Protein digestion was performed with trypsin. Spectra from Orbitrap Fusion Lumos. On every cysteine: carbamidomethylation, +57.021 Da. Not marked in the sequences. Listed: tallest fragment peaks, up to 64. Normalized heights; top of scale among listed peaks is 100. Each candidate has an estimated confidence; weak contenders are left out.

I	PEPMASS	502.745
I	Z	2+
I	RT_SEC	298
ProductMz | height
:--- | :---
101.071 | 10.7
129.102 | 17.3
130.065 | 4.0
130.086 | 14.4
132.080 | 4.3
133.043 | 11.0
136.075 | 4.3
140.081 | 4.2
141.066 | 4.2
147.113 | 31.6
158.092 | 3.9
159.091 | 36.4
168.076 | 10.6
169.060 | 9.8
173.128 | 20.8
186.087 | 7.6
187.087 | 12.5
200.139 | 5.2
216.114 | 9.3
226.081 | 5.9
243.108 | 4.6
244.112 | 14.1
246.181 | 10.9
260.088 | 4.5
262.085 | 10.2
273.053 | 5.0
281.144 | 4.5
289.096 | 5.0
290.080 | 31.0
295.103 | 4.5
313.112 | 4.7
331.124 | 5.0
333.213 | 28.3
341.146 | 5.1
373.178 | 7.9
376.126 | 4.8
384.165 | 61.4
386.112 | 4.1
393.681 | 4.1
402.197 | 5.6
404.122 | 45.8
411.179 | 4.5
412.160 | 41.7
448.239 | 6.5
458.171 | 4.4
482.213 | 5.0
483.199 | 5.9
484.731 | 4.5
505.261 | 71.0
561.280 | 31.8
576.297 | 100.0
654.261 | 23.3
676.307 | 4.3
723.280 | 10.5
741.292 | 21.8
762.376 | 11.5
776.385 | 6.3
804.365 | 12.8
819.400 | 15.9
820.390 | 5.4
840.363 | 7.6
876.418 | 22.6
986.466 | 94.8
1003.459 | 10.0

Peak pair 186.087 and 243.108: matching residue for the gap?
Measured gap 57.021 versus residue mass 57.021: a match to glycine (G).

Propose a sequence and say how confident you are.
QGGWAGDSVK (0.99)

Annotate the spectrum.
576.297 y6; 505.261 y5; 412.160 b4-NH3; 159.091 immonium W; 147.113 y1; 333.213 y3; 654.261 b7-H2O; 876.418 y9; 741.292 b8-H2O; 129.102 y1-H2O; 819.400 y8; 130.086 y1-NH3; 762.376 y7; 246.181 y2; 101.071 a1; 168.076 b2-H2O; 169.060 b2-NH3; 373.178 y7-NH3++; 840.363 b9-H2O; 186.087 b2; 448.239 y4; 226.081 b3-NH3; 483.199 b5-NH3; 482.213 b5-H2O; 331.124 AGDS internal; 243.108 b3; 260.088 GDS internal; 411.179 b4-H2O; 158.092 a2